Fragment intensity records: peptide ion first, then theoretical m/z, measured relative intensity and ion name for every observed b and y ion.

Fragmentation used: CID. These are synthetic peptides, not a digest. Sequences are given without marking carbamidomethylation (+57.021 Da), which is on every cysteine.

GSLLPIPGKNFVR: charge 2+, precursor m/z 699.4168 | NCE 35
258.145	9	b3
274.187	1	y2
371.229	6	b4
409.238	26	y7²⁺
421.256	1	y3
432.271	1	b9²⁺
465.780	1	y8²⁺
468.282	4	b5
489.293	2	b10²⁺
514.306	27	y9²⁺
535.299	4	y4
562.827	1	b11²⁺
570.848	9	y10²⁺
581.366	8	b6
612.361	1	b12²⁺
627.390	2	y11²⁺
663.394	2	y5
670.906	1	y12²⁺
678.419	2	b7
720.415	2	y6
735.440	1	b8
817.468	59	y7
863.535	1	b9
930.552	3	y8
977.578	4	b10
1027.605	100	y9
1124.646	1	b11
1140.689	2	y10
1223.715	2	b12
1253.773	1	y11

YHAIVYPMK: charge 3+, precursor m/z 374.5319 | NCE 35
147.113	53	y1
151.068	1	b2²⁺
188.107	39	y3²⁺
243.129	4	b4²⁺
269.638	75	y4²⁺
292.663	35	b5²⁺
301.130	7	b2
319.173	14	y5²⁺
374.195	1	b6²⁺
375.206	1	y3
375.715	1	y6²⁺
411.233	1	y7²⁺
422.721	6	b7²⁺
479.763	1	y8²⁺
485.251	41	b4
488.241	2	b8²⁺
538.269	80	y4
584.319	100	b5
637.338	6	y5
747.382	16	b6

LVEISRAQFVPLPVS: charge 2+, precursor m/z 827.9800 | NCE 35
302.171	17	y3
342.202	1	b3
385.232	1	b7²⁺
415.255	1	y4
455.286	1	b4
512.308	48	y5
522.795	1	b9²⁺
542.318	1	b5
557.324	1	y10²⁺
572.330	1	b10²⁺
600.840	1	y11²⁺
611.376	20	y6
620.856	2	b11²⁺
657.382	1	y12²⁺
677.398	3	b12²⁺
698.420	2	b6
721.904	1	y13²⁺
725.924	7	b13²⁺
758.445	4	y7
769.457	3	b7
771.438	1	y14²⁺
775.459	17	b14²⁺
886.503	2	y8
897.515	7	b8
957.540	1	y9
1044.584	27	b9
1113.641	1	y10
1143.652	100	b10
1200.674	1	y11
1240.705	1	b11
1313.758	1	y12
1353.789	25	b12
1442.800	1	y13
1450.842	1	b13

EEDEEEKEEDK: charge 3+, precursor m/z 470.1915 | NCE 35
147.113	1	y1
196.095	1	y3²⁺
259.092	3	b2
262.140	8	y2
324.664	17	y5²⁺
374.119	4	b3
389.185	21	y6²⁺
391.182	12	y3
445.175	17	b7²⁺
453.706	78	y7²⁺
503.162	1	b4
518.227	34	y8²⁺
520.225	12	y4
574.217	2	b9²⁺
575.741	100	y9²⁺
631.731	6	b10²⁺
640.262	5	y10²⁺
648.320	1	y5
761.247	1	b6
777.362	1	y6
889.342	1	b7

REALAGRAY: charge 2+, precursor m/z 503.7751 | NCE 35
182.081	31	y1
233.624	1	y4²⁺
253.118	11	y2
269.143	10	y5²⁺
271.158	1	b5²⁺
286.151	10	b2
357.188	9	b3
361.203	1	y7²⁺
377.720	100	b7²⁺
409.219	2	y3
413.238	63	b8²⁺
466.241	8	y4
470.272	16	b4
537.278	12	y5
541.309	25	b5
598.331	15	b6
650.362	10	y6
721.399	42	y7
754.432	1	b7
825.469	10	b8
850.442	28	y8

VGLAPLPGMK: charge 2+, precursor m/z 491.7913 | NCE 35
147.113	1	y1
157.097	2	b2
270.181	14	b3
273.159	1	y5²⁺
278.153	1	y2
321.686	9	y6²⁺
335.175	1	y3
341.218	33	b4
357.204	2	y7²⁺
413.746	9	y8²⁺
432.228	8	y4
438.271	1	b5
442.257	1	y9²⁺
545.312	1	y5
551.355	6	b6
642.364	100	y6
648.408	1	b7
705.429	1	b8
713.401	24	y7
826.486	5	y8
836.470	2	b9
883.507	5	y9

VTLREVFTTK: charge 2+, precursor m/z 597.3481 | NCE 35
201.123	5	b2
248.160	41	y2
298.176	1	y5²⁺
300.179	1	b5²⁺
314.207	3	b3
349.208	35	y3
349.713	7	b6²⁺
362.697	1	y6²⁺
423.248	4	b7²⁺
440.748	3	y7²⁺
470.309	17	b4
473.771	7	b8²⁺
496.277	40	y4
497.290	25	y8²⁺
524.295	7	b9²⁺
547.814	30	y9²⁺
599.351	5	b5
698.420	61	b6
724.388	16	y6
845.488	100	b7
880.489	5	y7
946.536	92	b8
993.573	10	y8
1047.583	82	b9
1094.620	3	y9

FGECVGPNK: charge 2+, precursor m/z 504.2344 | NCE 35
147.113	1	y1
205.097	16	b2
208.119	1	y4²⁺
257.653	1	y5²⁺
261.156	3	y2
334.140	14	b3
337.668	1	y6²⁺
358.208	21	y3
402.189	7	y7²⁺
415.230	100	y4
430.700	4	y8²⁺
494.170	12	b4
514.298	21	y5
593.239	29	b5
650.260	11	b6
674.329	39	y6
747.313	1	b7
803.372	27	y7
860.393	31	y8
861.356	17	b8

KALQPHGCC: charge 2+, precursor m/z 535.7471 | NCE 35
179.048	73	y1
200.139	4	b2
221.145	4	b4²⁺
267.083	1	y4²⁺
313.223	6	b3
315.610	4	y5²⁺
338.200	2	b6²⁺
339.079	17	y2
366.711	7	b7²⁺
396.101	17	y3
436.181	5	y7²⁺
441.282	19	b4
446.727	32	b8²⁺
471.700	16	y8²⁺
630.212	100	y5
675.394	51	b6
732.415	8	b7
758.271	13	y6
871.355	15	y7
892.446	10	b8
942.392	17	y8

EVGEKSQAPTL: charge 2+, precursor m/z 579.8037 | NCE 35
229.118	5	b2
233.150	6	y2
286.140	1	b3
330.202	100	y3
401.239	29	y4
415.182	10	b4
415.206	10	b8²⁺
437.237	1	y8²⁺
463.733	4	b9²⁺
465.748	7	y9²⁺
514.256	19	b10²⁺
515.282	2	y10²⁺
529.298	2	y5
543.277	2	b5
616.330	6	y6
630.309	1	b6
744.425	21	y7
758.368	15	b7
829.405	69	b8
873.468	2	y8
926.458	1	b9
930.489	30	y9
1027.505	1	b10
1029.557	1	y10

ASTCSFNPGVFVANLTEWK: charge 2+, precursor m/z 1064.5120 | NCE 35
333.192	2	y2
420.155	1	b4
462.235	2	y3
507.187	1	b5
554.295	1	y9²⁺
563.282	9	y4
632.340	1	y11²⁺
654.255	2	b6
676.366	5	y5
680.867	1	y12²⁺
737.888	1	y13²⁺
768.298	16	b7
790.409	14	y6
811.422	1	y14²⁺
854.938	1	y15²⁺
861.446	23	y7
865.351	2	b8
922.372	2	b9
934.954	3	y16²⁺
960.515	15	y8
985.477	6	y17²⁺
1021.441	22	b10
1028.994	2	y18²⁺
1107.583	55	y9
1168.509	5	b11
1206.652	5	y10
1263.673	8	y11
1267.578	7	b12
1338.615	5	b13
1360.726	100	y12
1452.658	2	b14
1474.769	23	y13
1565.742	5	b15
1621.837	4	y14
1666.789	2	b16
1708.869	3	y15
1795.832	4	b17
1868.900	1	y16
1981.911	1	b18

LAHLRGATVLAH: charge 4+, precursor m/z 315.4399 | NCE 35
114.061	1	y2²⁺
156.077	11	y1
170.603	23	y3²⁺
185.128	100	b2
197.796	1	b5³⁺
216.803	1	b6³⁺
218.139	1	b4²⁺
220.137	2	y4²⁺
227.114	18	y2
240.482	1	b7³⁺
274.164	17	b8³⁺
296.190	2	b5²⁺
306.179	14	y6²⁺
307.187	4	b9³⁺
313.191	1	y9³⁺
322.187	1	b3
340.198	65	y3
344.882	5	b10³⁺
358.877	3	y10³⁺
360.219	1	b7²⁺
368.561	2	b11³⁺
382.556	3	y11³⁺
410.743	65	b8²⁺
412.741	1	y8²⁺
435.271	1	b4
439.266	3	y4
460.277	40	b9²⁺
469.283	1	y9²⁺
540.314	1	y5
552.338	1	b11²⁺
591.373	1	b5
648.394	1	b6

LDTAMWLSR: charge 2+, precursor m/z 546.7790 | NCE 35
175.119	6	y1
229.118	25	b2
262.151	42	y2
330.166	10	b3
346.681	4	y5²⁺
375.235	46	y3
382.200	1	y6²⁺
401.203	20	b4
432.723	24	y7²⁺
490.237	4	y8²⁺
532.244	49	b5
561.314	100	y4
692.355	92	y5
718.323	29	b6
763.392	34	y6
831.407	33	b7
864.440	79	y7
918.439	10	b8
979.467	11	y8